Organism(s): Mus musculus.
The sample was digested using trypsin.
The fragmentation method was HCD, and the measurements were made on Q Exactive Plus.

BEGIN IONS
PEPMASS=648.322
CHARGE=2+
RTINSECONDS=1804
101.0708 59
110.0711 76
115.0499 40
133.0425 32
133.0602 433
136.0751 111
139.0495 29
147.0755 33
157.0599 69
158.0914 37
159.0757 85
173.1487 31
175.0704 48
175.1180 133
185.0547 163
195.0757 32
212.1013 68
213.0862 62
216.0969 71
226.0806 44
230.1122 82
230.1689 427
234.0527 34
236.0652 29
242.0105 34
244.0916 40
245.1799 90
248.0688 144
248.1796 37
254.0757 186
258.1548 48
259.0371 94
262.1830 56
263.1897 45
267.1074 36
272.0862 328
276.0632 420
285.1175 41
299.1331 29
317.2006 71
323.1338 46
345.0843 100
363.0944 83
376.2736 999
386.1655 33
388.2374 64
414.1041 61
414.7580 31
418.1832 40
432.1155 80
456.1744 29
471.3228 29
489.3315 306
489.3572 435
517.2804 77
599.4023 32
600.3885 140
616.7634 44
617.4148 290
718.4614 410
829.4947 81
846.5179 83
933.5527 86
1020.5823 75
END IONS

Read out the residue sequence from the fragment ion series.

The precursor ion at m/z 648.322 carries charge 2+, so its neutral mass is 1294.629 Da.

Reading the y ions from the C-terminus, with water plus a proton (19.018) as the start:
y1 376.2736: +357.2558 = K(+229.16)
y2 489.3572: +113.0836 = L/I
y3 617.4148: +128.0576 = Q
y4 718.4614: +101.0466 = T
y5 846.5179: +128.0565 = Q
y6 933.5527: +87.0348 = S
y7 1020.5823: +87.0296 = S
MH+ - last y ion: 275.05 = maybe C(+57.02) + D; order not shown

b-ion ladder, read starting at the N-terminus, from a single proton (1.007):
b2 276.0632: +275.0559 = maybe C(+57.02) + D; order not shown
b3 363.0944: +87.0312 = S

These singly charged ions give only part of the sequence: (275.0559 Da)SSQTQLK[+229.1629]. Each L may be isoleucine.

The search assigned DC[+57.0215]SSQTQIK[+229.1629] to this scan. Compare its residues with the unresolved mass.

The gap of 275.0559 is DC[+57.0215], calculated 275.058.
Its calculated mass is 1294.639 Da, and the precursor gives 1294.629.

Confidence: very strong, 99%
Fragment annotation: 101.07 immonium Q, 133.04 immonium C(cam), 147.08 internal SS-CO, 157.06 internal SS-H2O, 175.07 internal SS, 212.10 internal QT-H2O, 216.10 internal SQ, 230.11 internal QT, 230.17 whole tag, 248.07 a2, 276.06 b2, 345.08 b3-H2O, 363.09 b3, 376.27 y1, 414.76 y5-H2O 2+, 432.12 b4-H2O, 489.36 y2, 599.40 y3-H2O, 600.39 y3-NH3, 617.41 y3, 718.46 y4, 829.49 y5-NH3, 846.52 y5, 933.55 y6, 1020.58 y7